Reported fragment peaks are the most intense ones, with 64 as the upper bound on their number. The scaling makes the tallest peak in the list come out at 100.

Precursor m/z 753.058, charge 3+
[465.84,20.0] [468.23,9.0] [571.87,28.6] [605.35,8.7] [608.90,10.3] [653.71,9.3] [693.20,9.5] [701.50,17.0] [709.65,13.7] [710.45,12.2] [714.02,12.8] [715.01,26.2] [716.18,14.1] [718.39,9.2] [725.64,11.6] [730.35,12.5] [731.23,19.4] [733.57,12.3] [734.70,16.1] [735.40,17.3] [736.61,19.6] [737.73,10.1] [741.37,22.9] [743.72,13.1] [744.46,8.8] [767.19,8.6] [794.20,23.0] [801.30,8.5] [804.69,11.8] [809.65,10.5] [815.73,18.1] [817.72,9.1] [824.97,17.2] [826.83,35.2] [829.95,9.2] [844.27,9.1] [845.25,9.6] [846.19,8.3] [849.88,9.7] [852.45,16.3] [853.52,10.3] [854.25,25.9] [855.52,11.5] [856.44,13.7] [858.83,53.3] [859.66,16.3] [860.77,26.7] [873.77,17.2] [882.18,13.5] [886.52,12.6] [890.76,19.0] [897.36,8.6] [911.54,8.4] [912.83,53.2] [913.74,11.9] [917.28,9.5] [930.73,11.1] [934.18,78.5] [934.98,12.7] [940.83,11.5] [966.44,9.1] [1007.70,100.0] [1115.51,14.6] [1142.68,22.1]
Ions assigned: 1007.70 y17(2+) | 934.18 y16(2+) | 571.87 y10(2+) | 860.77 y15(2+) | 715.01 b12(2+) or y18(3+) | 1142.68 y10 | 824.97 y14(2+) | 701.50 y6 | 1115.51 b9 | 930.73 y8 | 653.71 y11(2+)
Shortlist:
#1 DKFFADDLYPDTKDNILVK (confidence 99%)
Molecular formula: C104H157N23O33
Theoretical neutral mass: 2256.1314 Da
Explained intensity: 31%
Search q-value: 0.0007
Taxon: Mesomycoplasma hyopneumoniae
Order not shown by the fragments: D1-K2, D6-L8, P10-D11, T12-K13, D14-K19

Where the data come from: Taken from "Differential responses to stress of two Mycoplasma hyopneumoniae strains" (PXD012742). The study's record names Mesomycoplasma hyopneumoniae J and Mesomycoplasma hyopneumoniae 7448. Conditions of this sample: strain: 7448; treatment: control (no stress). Proteolytic enzyme: trypsin. The spectra come from LTQ Orbitrap Elite, and fragmentation was by CID. Fragment masses are of low resolution, good to about 0.5 m/z.